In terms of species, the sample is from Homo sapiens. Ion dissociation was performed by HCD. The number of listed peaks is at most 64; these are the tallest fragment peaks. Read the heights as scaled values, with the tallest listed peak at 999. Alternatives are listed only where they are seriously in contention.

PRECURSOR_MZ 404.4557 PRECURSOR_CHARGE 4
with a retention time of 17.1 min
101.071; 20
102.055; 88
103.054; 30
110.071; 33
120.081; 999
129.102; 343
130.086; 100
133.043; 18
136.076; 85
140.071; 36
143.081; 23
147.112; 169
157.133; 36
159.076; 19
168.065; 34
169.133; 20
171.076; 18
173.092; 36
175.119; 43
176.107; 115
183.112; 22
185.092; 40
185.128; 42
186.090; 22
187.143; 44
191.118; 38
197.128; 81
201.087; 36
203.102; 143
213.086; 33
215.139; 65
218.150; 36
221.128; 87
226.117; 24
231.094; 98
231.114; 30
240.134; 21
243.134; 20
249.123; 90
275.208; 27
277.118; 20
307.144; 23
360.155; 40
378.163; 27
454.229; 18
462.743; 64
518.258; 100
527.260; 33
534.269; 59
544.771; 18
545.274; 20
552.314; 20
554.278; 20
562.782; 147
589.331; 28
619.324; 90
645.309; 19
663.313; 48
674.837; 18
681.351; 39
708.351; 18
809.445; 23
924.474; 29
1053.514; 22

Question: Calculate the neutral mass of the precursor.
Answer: 1613.794 Da, where the mass equals 4 times (m/z − 1.00728).

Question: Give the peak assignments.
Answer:
mz,ion
147.112,y1 +K
275.208,y2 +K
552.314,y4 +NY
681.351,y5 +E
809.445,y6 +K
924.474,y7 +D
462.743,y7++
1053.514,y8 +E
527.260,y8++
562.782,y9++ +A
619.324,y10++ +L
249.123,b2 +FT
378.163,b3 +E
129.102,y1-H2O
130.086,y1-NH3
454.229,y7-NH3++
518.258,y8-H2O++
554.278,y9-NH3++
674.837,y11-H2O++
231.114,b2-H2O
360.155,b3-H2O
221.128,a2
157.133,internal-LA-CO
173.092,internal-AE-CO
185.128,internal-LA
201.087,internal-AE
215.139,internal-EL-CO
243.134,internal-EL
102.055,imm E
120.081,imm F
136.076,imm Y

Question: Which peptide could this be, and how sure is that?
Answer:
- FTELAEDKENYKK [very strong, 99%]

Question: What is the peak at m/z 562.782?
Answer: That peak, m/z 562.782, is y9++: the last 9 residues (AEDKENYKK), charge 2+.

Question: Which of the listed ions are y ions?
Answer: y1, y2, y4, y5, y6, y7, y8, y9 and y10.